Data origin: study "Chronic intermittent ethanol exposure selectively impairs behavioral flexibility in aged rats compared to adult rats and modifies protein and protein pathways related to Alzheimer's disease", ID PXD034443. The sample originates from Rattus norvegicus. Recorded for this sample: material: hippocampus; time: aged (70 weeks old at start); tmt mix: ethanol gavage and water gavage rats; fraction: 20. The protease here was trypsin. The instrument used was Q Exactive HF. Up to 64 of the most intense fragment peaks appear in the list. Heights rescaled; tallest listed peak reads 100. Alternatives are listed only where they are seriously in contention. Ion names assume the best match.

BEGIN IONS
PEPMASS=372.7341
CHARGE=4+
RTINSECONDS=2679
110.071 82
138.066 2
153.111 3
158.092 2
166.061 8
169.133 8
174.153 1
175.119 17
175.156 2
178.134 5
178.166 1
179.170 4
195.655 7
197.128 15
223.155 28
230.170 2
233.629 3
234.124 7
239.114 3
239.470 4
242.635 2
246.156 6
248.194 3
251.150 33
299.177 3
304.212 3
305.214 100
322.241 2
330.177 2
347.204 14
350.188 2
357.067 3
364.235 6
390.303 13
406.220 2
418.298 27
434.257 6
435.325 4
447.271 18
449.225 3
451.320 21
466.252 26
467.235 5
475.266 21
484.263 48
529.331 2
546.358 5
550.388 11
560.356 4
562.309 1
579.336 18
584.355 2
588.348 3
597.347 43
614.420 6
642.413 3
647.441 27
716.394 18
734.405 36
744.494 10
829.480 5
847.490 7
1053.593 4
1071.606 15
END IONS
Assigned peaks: -
Possible peptides: unidentified
Precursor neutral mass: 1486.907 Da